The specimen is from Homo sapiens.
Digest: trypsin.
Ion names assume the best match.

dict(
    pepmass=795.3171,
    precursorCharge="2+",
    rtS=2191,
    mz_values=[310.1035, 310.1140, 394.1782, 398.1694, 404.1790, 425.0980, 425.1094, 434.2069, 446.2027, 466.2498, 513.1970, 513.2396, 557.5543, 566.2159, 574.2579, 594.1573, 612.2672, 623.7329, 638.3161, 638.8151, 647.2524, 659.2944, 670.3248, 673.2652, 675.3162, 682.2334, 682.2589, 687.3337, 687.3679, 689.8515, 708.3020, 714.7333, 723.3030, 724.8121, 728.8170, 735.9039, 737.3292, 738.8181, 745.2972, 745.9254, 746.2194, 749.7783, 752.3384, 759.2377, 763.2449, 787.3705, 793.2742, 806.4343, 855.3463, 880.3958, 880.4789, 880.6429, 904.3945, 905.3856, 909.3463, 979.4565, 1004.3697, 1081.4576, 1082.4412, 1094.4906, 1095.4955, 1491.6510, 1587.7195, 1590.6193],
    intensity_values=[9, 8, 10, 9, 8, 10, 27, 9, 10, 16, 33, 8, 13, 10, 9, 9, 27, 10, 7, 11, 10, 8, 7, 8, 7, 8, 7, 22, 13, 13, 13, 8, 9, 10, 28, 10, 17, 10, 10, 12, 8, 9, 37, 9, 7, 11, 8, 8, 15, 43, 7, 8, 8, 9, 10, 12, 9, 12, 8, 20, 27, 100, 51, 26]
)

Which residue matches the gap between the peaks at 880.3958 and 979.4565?
The interval measures 99.0607 and matches valine (V), residue mass 99.0684.

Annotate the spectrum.
ion	m/z
y5	752.3384
y6	880.3958
y7	979.4565
y8	1094.4906
b3	425.1094
y3-NH3	434.2069
y9-H2O^2	574.2579
b4-H3PO4	398.1694
b5-H3PO4	513.1970
b6-H3PO4	612.2672
b8-H3PO4	855.3463
y8 M+1	1095.4955

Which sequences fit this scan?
{"S[Phospho]QEADVQDWEFR": "confident"}

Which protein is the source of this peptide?
182 kDa tankyrase-1-binding protein (TNKS1BP1, Q9C0C2), residues 836 to 847.

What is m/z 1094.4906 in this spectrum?
The signal at m/z 1094.4906 corresponds to y8, namely the last 8 residues (DVQDWEFR), charge 1+.

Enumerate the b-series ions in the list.
b3.

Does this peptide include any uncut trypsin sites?
Count: 0.